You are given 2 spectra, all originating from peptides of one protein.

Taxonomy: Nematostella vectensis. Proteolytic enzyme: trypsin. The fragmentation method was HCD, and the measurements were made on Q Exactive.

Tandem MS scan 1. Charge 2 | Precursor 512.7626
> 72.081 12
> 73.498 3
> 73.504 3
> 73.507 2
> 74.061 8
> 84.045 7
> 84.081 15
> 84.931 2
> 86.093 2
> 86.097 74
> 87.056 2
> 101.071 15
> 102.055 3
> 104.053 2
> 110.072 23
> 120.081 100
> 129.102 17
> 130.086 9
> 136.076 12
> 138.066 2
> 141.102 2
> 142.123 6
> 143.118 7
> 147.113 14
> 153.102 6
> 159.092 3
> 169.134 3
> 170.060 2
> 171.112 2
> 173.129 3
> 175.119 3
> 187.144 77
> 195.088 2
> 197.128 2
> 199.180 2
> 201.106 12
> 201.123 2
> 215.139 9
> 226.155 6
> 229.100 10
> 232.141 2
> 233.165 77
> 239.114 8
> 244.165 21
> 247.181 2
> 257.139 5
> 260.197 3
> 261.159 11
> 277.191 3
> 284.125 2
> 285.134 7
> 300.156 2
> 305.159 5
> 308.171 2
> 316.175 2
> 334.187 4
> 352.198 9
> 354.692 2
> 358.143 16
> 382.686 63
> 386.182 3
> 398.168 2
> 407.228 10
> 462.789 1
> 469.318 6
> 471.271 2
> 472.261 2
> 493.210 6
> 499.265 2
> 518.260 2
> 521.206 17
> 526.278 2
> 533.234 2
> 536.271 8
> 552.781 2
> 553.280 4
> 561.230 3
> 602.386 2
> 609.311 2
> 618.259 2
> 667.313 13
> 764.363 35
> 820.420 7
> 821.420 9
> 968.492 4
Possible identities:
#1 FLPMEYPK | 99%
Annotated peaks: y1 at 147.113 | y2 at 244.165 | y3 at 407.228 | y4 at 536.271 | y5 at 667.313 | y6 at 764.363 | y6^2 at 382.686 | b2 at 261.159 | y1-H2O at 129.102 | y1-NH3 at 130.086 | y2-H2O at 226.155 | y4-H2O at 518.260 | a2 at 233.165 | int(PM-CO) at 201.106 | int(PM) at 229.100 | int(PME) at 358.143 | int(PMEY) at 521.206 | int(PMEYP) at 618.259 | Imm-E-H2O at 84.045 | Imm-K-NH3 at 84.081 | Imm-L/I at 86.097 | Imm-E at 102.055 | Imm-M at 104.053 | Imm-F at 120.081 | Imm-Y at 136.076

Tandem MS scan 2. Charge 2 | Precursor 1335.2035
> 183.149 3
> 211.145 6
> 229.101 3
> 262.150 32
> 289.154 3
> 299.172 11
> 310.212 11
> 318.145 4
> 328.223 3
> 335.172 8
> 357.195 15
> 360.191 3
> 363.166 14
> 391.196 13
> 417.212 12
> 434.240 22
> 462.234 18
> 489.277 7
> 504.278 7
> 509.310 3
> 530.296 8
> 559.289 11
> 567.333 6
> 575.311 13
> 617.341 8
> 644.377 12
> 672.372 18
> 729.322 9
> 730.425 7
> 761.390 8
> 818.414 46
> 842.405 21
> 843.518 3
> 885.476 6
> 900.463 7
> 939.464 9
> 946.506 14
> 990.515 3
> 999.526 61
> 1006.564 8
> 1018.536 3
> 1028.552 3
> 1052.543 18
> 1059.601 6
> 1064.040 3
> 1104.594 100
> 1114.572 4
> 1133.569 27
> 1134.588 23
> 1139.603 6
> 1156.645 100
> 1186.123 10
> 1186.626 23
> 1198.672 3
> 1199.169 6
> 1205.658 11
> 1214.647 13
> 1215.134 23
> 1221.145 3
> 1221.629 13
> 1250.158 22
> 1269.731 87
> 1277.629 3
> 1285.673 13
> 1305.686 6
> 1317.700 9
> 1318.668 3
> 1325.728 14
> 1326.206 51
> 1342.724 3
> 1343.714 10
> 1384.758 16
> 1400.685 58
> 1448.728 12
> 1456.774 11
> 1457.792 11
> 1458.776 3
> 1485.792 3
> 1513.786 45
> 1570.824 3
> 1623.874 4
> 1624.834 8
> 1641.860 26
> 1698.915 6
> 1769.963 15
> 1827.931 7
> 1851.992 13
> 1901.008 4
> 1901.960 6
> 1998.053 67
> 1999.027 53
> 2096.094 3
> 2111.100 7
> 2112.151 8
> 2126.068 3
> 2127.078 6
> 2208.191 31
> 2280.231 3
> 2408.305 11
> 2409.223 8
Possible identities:
#1 VAAGYPLPMKQEDIPLKGWAIESR | 99%
Annotated peaks: y2 at 262.150 | y3 at 391.196 | y4 at 504.278 | y5 at 575.311 | y6 at 761.390 | y7 at 818.414 | y8 at 946.506 | y9 at 1059.601 | y10 at 1156.645 | y11 at 1269.731 | y12 at 1384.758 | y14 at 1641.860 | y15 at 1769.963 | y15^2 at 885.476 | y16 at 1901.008 | y17 at 1998.053 | y17^2 at 999.526 | y18 at 2111.100 | y19 at 2208.191 | y19^2 at 1104.594 | y20^2 at 1186.123 | y21^2 at 1214.647 | y22^2 at 1250.158 | b4 at 299.172 | b5 at 462.234 | b6 at 559.289 | b7 at 672.372 | b9 at 900.463 | b10 at 1028.552 | b12 at 1285.673 | b13 at 1400.685 | b14 at 1513.786 | b17 at 1851.992 | b22 at 2408.305 | y14-H2O at 1623.874 | y14-NH3 at 1624.834 | y17-H2O^2 at 990.515 | b11-NH3 at 1139.603 | a5 at 434.240 | a7 at 644.377 | parent-H2O^2 at 1326.206 | int(PL-CO) at 183.149 | int(PL) at 211.145 | int(PM) at 229.101 | int(GYP) at 318.145 | int(PMK) at 357.195 | int(AAGY) at 363.166 | int(PLPMK) at 567.333 | int(PMKQED) at 729.322 | y20^2+i at 1186.626

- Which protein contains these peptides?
  Propionyl-CoA carboxylase alpha chain, mitochondrial (NEMVEDRAFT_v1g171935, A7SLP5).

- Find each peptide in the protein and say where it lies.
  VAAGYPLPMKQEDIPLKGWAIESR (351-374), FLPMEYPK (479-486).

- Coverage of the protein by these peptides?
  They cover 5% of the protein, 32 of its 710 residues.